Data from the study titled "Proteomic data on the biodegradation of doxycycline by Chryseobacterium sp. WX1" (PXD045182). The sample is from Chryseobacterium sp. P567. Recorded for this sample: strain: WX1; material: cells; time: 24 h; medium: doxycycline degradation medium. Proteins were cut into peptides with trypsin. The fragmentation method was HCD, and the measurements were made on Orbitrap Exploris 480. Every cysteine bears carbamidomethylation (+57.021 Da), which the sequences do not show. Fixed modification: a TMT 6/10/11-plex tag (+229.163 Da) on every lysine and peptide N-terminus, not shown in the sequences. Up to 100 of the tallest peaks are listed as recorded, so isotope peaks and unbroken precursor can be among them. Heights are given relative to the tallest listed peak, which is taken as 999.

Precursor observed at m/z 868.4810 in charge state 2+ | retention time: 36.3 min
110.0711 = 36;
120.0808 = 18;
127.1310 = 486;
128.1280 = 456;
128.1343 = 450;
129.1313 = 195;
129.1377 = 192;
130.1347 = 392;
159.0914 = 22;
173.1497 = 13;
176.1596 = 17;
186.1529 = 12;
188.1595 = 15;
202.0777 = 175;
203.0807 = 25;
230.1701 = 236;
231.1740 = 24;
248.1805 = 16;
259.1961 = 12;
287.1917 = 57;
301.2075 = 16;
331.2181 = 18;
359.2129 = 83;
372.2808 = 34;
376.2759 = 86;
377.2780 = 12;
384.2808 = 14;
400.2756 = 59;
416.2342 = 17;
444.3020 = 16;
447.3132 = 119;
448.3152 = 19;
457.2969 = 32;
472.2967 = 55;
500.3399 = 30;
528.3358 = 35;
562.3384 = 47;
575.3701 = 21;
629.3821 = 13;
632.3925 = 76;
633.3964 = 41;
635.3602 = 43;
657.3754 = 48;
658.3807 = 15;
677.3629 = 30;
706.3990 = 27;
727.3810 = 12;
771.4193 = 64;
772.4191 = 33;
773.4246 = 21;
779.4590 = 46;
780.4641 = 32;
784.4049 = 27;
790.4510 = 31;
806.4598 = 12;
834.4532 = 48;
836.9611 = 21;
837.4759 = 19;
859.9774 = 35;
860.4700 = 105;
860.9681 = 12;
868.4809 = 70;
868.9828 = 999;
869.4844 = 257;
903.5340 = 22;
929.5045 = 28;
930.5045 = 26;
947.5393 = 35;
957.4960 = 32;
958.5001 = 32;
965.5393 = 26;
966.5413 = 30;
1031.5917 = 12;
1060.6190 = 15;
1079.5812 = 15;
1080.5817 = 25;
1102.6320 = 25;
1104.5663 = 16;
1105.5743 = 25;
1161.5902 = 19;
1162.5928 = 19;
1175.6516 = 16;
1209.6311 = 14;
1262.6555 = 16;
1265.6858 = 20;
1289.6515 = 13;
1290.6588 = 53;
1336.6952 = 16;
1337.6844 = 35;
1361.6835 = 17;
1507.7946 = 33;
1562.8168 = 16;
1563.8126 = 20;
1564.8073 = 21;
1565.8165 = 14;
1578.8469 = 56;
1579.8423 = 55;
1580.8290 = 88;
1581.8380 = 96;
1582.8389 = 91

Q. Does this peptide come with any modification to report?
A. None to report.

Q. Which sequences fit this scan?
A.
#1 GLGAENWFGQAK, probability 99%

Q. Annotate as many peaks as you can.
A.
120.0808  imm. F
127.1310  reporter ion
128.1280  reporter ion
128.1343  reporter ion
129.1313  reporter ion
129.1377  reporter ion
130.1347  reporter ion
159.0914  imm. W
230.1701  whole tag
231.1740  whole tag M+1
259.1961  a1
287.1917  b1
372.2808  a2
376.2759  y1
377.2780  y1 M+1
400.2756  b2
447.3132  y2
448.3152  y2 M+1
457.2969  b3
500.3399  a4
528.3358  b4
575.3701  y3
629.3821  a5
632.3925  y4
633.3964  y4 M+1
657.3754  b5
658.3807  b5 M+1
771.4193  b6
772.4191  b6 M+1
773.4246  b6 M+2
779.4590  y5
780.4641  y5 M+1
868.4809  p²⁺
929.5045  a7
930.5045  a7 M+1
957.4960  b7
958.5001  b7 M+1
965.5393  y6
966.5413  y6 M+1
1079.5812  y7
1104.5663  b8
1161.5902  b9
1162.5928  b9 M+1
1289.6515  b10
1336.6952  y10

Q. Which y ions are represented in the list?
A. y1, y2, y3, y4, y5, y6, y7 and y10.

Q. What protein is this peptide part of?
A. DUF937 domain-containing protein (EG352_21835, A0AAD1DWT8, Chryseobacterium indologenes), residues 166 to 177 (not unique: other genes encoding it, 1).